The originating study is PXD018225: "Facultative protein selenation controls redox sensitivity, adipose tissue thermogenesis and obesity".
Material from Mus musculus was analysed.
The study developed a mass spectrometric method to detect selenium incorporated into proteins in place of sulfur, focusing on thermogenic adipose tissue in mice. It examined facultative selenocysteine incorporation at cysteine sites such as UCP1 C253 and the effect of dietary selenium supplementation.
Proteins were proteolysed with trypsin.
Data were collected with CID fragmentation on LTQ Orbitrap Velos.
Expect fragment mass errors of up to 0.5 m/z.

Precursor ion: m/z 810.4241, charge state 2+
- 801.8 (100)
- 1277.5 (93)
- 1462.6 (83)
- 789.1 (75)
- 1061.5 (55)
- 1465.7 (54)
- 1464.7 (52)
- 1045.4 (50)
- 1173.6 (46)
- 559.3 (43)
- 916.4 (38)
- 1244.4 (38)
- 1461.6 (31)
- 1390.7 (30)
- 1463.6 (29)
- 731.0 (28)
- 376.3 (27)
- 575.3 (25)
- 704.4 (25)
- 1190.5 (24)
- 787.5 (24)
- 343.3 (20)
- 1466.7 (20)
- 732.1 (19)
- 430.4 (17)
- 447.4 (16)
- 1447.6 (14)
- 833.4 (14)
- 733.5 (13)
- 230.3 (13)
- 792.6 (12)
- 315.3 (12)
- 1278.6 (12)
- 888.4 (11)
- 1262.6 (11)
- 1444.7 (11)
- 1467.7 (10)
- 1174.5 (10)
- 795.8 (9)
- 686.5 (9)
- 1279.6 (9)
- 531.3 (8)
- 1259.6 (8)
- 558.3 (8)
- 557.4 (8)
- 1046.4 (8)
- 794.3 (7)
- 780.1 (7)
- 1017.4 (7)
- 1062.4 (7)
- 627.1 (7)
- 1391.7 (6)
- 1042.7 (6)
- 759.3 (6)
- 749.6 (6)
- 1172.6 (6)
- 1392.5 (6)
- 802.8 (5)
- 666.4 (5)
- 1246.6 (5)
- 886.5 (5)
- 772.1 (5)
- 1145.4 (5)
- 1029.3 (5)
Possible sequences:
* (tmt)-LSEC(nem)EEQAK(tmt): 99%
Mods: a TMT 6/10/11-plex tag on the N-terminus, N-ethylmaleimide on C4 and a TMT 6/10/11-plex tag on K9
Calculated monoisotopic mass: 1618.8278 Da
Share of listed intensity explained: 55%
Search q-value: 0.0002
Protein: Staphylococcal nuclease domain-containing protein 1 (Snd1, Q78PY7)
Protein's organism: Mus musculus
Neutral mass: 1618.834 Da
Order taken from the database: none
Labelled peaks: a1 = 315.3, b1 = 343.3, y1 = 376.3, b2 = 430.4, y2 = 447.4, a3 = 531.3, y3-18 = 557.4, y3-17 = 558.3, b3 = 559.3, y3 = 575.3, y4 = 704.4, a4 = 759.3, b4 = 787.5, p-18^2+ = 801.8, y5 = 833.4, a5 = 888.4, b5 = 916.4, a6 = 1017.4, b6 = 1045.4, b6 M+1 = 1046.4, y6 = 1061.5, y6 M+1 = 1062.4, y7-18 = 1172.6, b7 = 1173.6, b7 M+1 = 1174.5, y7 = 1190.5, b8 = 1244.4, y8-18 = 1259.6, y8 = 1277.5, y8 M+1 = 1278.6